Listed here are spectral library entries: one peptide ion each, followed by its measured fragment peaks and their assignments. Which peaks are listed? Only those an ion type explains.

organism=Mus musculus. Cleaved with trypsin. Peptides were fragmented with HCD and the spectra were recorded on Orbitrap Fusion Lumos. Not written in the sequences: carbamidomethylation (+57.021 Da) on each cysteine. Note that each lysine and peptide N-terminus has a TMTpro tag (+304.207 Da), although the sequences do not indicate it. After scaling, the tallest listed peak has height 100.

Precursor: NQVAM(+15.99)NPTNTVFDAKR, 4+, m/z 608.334
	(175.119, 5.8%) "y1"
	(219.080, 4.6%) "internal AM(+15.99)"
	(262.086, 6.6%) "internal M(+15.99)N"
	(305.215, 8.8%) "intact tag"
	(333.123, 4.3%) "internal AM(+15.99)N"
	(339.733, 11.7%) "y3++"
	(419.258, 19.7%) "b1"
	(470.782, 9.1%) "y5++"
	(484.942, 5.5%) "y10+++"
	(519.321, 8.8%) "a2"
	(520.318, 4.7%) "y6++"
	(547.317, 100.0%) "b2"
	(570.839, 7.4%) "y7++"
	(618.390, 7.3%) "a3"
	(619.350, 3.7%) "y8-NH3++"
	(627.862, 18.2%) "y8++"
	(646.385, 32.9%) "b3"
	(669.878, 3.9%) "y9-NH3++"
	(678.385, 21.7%) "y9++"
	(678.459, 7.6%) "y3"
	(717.423, 28.1%) "b4"
	(717.909, 6.1%) "y10-H2O++"
	(726.911, 59.5%) "y10++"
	(775.423, 3.5%) "y11-NH3++"
	(783.933, 14.0%) "y11++"
	(825.448, 7.2%) "y12-CH4SO++"
	(857.451, 5.2%) "y12++"
	(864.458, 4.6%) "b5"
	(978.503, 4.2%) "b6"
Certainty: 0.99

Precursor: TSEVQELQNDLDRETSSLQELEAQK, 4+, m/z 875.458
	(101.071, 13.7%) "Imm-Q"
	(215.139, 14.8%) "internal EL-CO"
	(225.123, 8.5%) "internal EL-H2O"
	(230.113, 9.4%) "internal QE-CO"
	(240.099, 6.2%) "internal QE-H2O"
	(242.149, 11.7%) "internal LQ"
	(243.134, 14.5%) "internal EL"
	(258.108, 34.9%) "internal QE"
	(281.679, 8.2%) "y2-NH3++"
	(305.215, 15.5%) "intact tag"
	(371.192, 7.5%) "internal QEL"
	(406.262, 8.7%) "b1"
	(451.320, 100.0%) "y1"
	(562.351, 29.0%) "y2-NH3"
	(579.379, 52.4%) "y2"
	(622.337, 39.1%) "b3"
	(650.416, 73.6%) "y3"
	(721.406, 39.0%) "b4"
	(761.450, 9.0%) "y4-H2O"
	(762.436, 6.1%) "y4-NH3"
	(779.459, 42.3%) "y4"
	(849.466, 22.2%) "b5"
	(892.543, 8.8%) "y5"
	(978.507, 37.3%) "b6"
	(981.494, 15.8%) "b14++"
	(1023.510, 7.9%) "b15-NH3++"
	(1032.014, 15.3%) "b15++"
	(1032.511, 24.6%) "b15++ isotope"
	(1067.028, 11.5%) "b16-NH3++"
	(1075.535, 6.3%) "b16++"
	(1091.593, 9.9%) "b7"
	(1110.040, 22.7%) "b17-H2O++"
	(1110.544, 39.2%) "b17-NH3++"
	(1119.045, 17.9%) "b17++"
	(1119.549, 44.4%) "b17++ isotope"
	(1166.580, 8.6%) "b18-H2O++"
	(1167.084, 16.4%) "b18-NH3++"
	(1175.590, 7.2%) "b18++"
	(1239.619, 6.4%) "b19++"
	(1304.137, 7.3%) "b20++"
Certainty: 0.99

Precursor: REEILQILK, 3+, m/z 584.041
	(101.071, 6.9%) "Imm-Q"
	(242.150, 6.3%) "internal LQ"
	(305.214, 13.3%) "intact tag"
	(360.204, 24.8%) "b3++"
	(416.746, 9.0%) "b4++"
	(451.320, 79.1%) "y1"
	(473.288, 21.1%) "b5++"
	(537.318, 100.0%) "b6++"
	(564.404, 71.1%) "y2"
	(578.365, 7.2%) "p-NH3+++"
	(593.860, 36.4%) "b7++"
	(650.403, 16.0%) "b8++"
	(677.488, 26.2%) "y3"
	(702.375, 17.4%) "b3-NH3"
	(719.400, 6.6%) "b3"
	(805.547, 6.4%) "y4"
	(815.460, 16.6%) "b4-NH3"
	(832.488, 9.4%) "b4"
	(918.627, 6.3%) "y5"
	(928.544, 9.1%) "b5-NH3"
	(945.571, 17.5%) "b5"
	(1045.634, 8.2%) "a6"
	(1056.603, 8.1%) "b6-NH3"
	(1073.626, 34.4%) "b6"
	(1158.718, 17.8%) "a7"
	(1186.714, 15.7%) "b7"
	(1271.796, 10.9%) "y8-H2O"
	(1299.795, 15.3%) "b8"
Certainty: 0.99

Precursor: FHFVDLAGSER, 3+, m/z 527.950
	(110.071, 79.2%) "Imm-H"
	(120.081, 92.3%) "Imm-F"
	(158.092, 10.8%) "y1-NH3"
	(175.119, 39.3%) "y1"
	(295.175, 90.4%) "b2++"
	(305.215, 7.8%) "intact tag"
	(368.709, 31.8%) "b3++"
	(424.289, 14.6%) "a1"
	(448.215, 23.4%) "y4"
	(452.283, 100.0%) "b1"
	(475.756, 41.3%) "b5++"
	(519.253, 37.5%) "y5"
	(561.348, 24.2%) "a2"
	(589.342, 95.0%) "b2"
	(632.337, 52.9%) "y6"
	(747.363, 67.9%) "y7"
	(846.433, 42.1%) "y8"
	(993.503, 18.4%) "y9"
Certainty: 0.99

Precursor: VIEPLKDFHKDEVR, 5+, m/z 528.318
	(102.055, 23.1%) "Imm-E"
	(110.071, 12.3%) "Imm-H"
	(120.081, 7.6%) "Imm-F"
	(175.119, 12.6%) "y1"
	(183.149, 8.0%) "internal PL-CO"
	(211.144, 2.8%) "internal PL"
	(257.140, 2.8%) "internal FH-CO"
	(274.188, 24.1%) "y2"
	(285.135, 6.6%) "internal FH"
	(305.215, 24.6%) "intact tag"
	(363.211, 13.5%) "y6+++"
	(376.288, 16.4%) "a1"
	(403.230, 15.5%) "y3"
	(404.283, 100.0%) "b1"
	(412.234, 9.8%) "y7+++"
	(475.784, 24.5%) "y5++"
	(489.373, 4.8%) "a2"
	(517.368, 64.9%) "b2"
	(518.258, 9.5%) "y4"
	(544.313, 17.6%) "y6++"
	(548.337, 6.8%) "internal KD"
	(594.678, 15.5%) "y9+++"
	(617.848, 16.3%) "y7++"
	(618.415, 3.3%) "a3"
	(632.374, 5.5%) "y10+++"
	(643.448, 3.3%) "internal PLK"
	(646.411, 57.1%) "b3"
	(661.420, 2.8%) "internal LKD"
	(664.723, 38.2%) "y11+++"
	(675.362, 13.7%) "y8++"
	(677.380, 2.7%) "internal KDE"
	(702.445, 16.6%) "b7++"
	(707.739, 3.3%) "y12+++"
	(745.433, 3.0%) "y13+++"
	(758.475, 11.1%) "internal PLKD"
	(775.978, 3.3%) "b8++"
Certainty: 0.99